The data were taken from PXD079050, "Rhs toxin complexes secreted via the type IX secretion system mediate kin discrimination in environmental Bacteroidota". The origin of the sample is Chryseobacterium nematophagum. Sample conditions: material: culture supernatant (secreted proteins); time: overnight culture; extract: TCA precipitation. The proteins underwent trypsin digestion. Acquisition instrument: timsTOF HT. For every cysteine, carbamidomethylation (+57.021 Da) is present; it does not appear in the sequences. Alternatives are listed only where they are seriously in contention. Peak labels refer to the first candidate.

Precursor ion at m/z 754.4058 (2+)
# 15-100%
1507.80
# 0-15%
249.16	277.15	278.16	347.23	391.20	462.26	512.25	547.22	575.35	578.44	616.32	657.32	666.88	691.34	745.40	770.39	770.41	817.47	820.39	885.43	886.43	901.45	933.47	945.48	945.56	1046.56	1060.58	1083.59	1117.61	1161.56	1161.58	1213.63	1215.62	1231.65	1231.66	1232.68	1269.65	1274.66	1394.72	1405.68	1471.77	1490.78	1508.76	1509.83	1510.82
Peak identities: 347.23 (y3), 462.26 (y4), 575.35 (y5), 817.47 (y7), 945.56 (y8), 1060.58 (y9), 1117.61 (y10), 1231.65 (y11), 616.32 (y11 2+), 1394.72 (y12), 277.15 (b2), 391.20 (b3), 691.34 (b6), 820.39 (b7), 933.47 (b8), 1046.56 (b9), 1161.58 (b10), 1274.66 (b11), 1213.63 (y11-H2O), 249.16 (a2), 745.40 (parent-H2O 2+), 1507.80 (parent)
Putative IDs:
1. LYNGDKELIDLSK: 99%
Modified residues: none
Calculated mass: 1506.7930 Da
Precursor error: +2.7 ppm
Measured neutral mass: 1506.797 Da
Residues whose order the peaks leave open: S12-K13